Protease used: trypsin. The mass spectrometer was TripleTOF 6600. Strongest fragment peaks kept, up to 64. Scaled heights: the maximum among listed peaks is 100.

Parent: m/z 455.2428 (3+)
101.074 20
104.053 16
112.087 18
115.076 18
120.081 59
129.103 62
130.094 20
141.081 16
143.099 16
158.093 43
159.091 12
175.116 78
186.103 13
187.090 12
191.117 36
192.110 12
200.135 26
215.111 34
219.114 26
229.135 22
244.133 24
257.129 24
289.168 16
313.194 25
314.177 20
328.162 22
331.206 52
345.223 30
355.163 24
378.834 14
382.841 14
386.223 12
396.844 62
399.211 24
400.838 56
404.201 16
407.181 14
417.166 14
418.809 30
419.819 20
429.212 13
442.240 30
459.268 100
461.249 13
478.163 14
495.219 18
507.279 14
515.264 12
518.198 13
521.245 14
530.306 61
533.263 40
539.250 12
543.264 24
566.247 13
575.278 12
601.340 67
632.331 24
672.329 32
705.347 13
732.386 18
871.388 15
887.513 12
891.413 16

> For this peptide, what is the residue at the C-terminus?
It is arginine (R).

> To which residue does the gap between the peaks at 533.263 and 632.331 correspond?
The distance between the peaks is 99.068, which fits the residue mass of valine (V), 99.068.

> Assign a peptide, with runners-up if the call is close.
AFAKDVMAAQGVR
P(correct): 99%

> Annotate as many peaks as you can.
y4 459.27
y1 175.12
y6 601.34
y5 530.31
imm. F 120.08
y3 331.21
y1-NH3 158.09
b5 533.26
a2 191.12
y4-NH3 442.24
b2 219.11
b6 632.33
internal-AAQG 328.16
y3-NH3 314.18
imm. R-NH3 112.09
y7 732.39
imm. M 104.05
b5-H2O 515.26